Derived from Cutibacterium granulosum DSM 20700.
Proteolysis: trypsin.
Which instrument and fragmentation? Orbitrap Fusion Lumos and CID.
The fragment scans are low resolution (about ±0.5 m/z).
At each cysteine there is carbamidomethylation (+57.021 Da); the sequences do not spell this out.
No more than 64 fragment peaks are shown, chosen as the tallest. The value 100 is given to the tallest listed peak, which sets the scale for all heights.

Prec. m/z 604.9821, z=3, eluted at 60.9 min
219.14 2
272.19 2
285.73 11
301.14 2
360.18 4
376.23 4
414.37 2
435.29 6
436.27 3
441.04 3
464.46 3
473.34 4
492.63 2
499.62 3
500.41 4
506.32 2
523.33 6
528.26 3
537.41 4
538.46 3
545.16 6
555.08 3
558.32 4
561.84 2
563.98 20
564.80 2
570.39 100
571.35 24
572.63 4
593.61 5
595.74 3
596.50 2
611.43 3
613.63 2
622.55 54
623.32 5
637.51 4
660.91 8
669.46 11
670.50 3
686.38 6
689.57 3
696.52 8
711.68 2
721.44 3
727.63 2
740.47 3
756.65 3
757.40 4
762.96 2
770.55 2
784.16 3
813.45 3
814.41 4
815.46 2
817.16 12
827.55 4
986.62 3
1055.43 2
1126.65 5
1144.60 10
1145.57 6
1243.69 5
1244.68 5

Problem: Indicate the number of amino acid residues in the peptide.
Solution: It contains 17 residues.

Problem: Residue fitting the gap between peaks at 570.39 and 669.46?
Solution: Delta = 99.07; match: valine (V) (residue mass 99.07).

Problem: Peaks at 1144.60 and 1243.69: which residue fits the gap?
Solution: The gap amounts to 99.09; the matching residue is valine (V) at residue mass 99.07.

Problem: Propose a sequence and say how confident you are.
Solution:
  FVEFYGSGVSAVPLANR (99%)

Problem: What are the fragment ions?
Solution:
y5	570.39
b12++	622.55
y5 M+1	571.35
b11-H2O++	563.98
y6	669.46
y5++	285.73
b11	1144.60
b11 M+1	1145.57
b4	523.33
b5	686.38
b12	1243.69
y4	473.34
b10++	537.41
b3	376.23
y8	827.55
y3	360.18
y15++	784.16
y6 M+1	670.50
y7	740.47
b9	986.62
y8++	414.37
a2	219.14
b15++	762.96
y2-NH3	272.19